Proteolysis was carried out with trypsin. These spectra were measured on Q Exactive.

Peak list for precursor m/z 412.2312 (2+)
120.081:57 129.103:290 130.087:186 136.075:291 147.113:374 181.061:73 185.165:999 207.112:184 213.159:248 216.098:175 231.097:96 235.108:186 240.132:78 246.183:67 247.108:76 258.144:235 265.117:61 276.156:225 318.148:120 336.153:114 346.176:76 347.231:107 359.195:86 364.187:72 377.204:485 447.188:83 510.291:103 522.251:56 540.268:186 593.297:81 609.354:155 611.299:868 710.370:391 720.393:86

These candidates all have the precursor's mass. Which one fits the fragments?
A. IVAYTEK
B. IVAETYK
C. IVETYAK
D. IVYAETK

Candidate A.

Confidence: 99%
What each peak is: a2 = 185.165; y5 = 611.299; y3 = 377.204; y6 = 710.370; y1 = 147.113; immonium Y = 136.075; y1-H2O = 129.103; b2 = 213.159; y2-H2O = 258.144; y2 = 276.156; y1-NH3 = 130.087; internal-AY = 235.108; y4 = 540.268; internal-AY-CO = 207.112; internal-TE = 231.097; y3-H2O = 359.195; y5-H2O = 593.297; internal-YT-H2O = 247.108; internal-YT = 265.117; y4-H2O = 522.251